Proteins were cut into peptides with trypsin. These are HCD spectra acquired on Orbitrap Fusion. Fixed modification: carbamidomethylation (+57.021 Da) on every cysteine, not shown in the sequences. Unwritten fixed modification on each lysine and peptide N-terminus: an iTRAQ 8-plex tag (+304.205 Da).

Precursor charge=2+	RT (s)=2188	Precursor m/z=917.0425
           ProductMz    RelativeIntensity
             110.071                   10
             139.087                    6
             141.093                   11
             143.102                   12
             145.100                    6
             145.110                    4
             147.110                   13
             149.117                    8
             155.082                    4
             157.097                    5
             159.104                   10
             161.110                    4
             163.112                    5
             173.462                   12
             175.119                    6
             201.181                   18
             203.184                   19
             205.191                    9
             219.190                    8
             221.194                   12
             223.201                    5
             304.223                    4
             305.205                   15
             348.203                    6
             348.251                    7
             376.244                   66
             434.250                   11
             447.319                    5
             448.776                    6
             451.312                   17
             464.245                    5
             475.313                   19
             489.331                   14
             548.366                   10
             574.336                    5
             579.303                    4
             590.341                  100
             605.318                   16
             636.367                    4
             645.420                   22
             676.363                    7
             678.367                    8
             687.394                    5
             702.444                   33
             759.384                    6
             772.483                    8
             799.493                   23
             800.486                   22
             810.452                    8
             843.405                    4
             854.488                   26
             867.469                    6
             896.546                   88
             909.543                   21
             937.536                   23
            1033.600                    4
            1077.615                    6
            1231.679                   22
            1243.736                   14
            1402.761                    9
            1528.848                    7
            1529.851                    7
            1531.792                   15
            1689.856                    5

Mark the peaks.
451.312 y1 +K, 548.366 y2 +P, 645.420 y3 +P, 702.444 y4 +G, 799.493 y5 +P, 896.546 y6 +P, 448.776 y6++, 1033.600 y7 +H, 1243.736 y9 +PL, 376.244 b1 +A, 475.313 b2 +V, 590.341 b3 +D, 687.394 b4 +P, 800.486 b5 +L, 937.536 b6 +H, 348.251 a1, 447.319 a2, 772.483 a5, 909.543 a6, 155.082 PG internal, 348.203 PLH internal, 110.071 immonium H

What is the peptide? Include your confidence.
AVDPLHPPGPPK (0.99)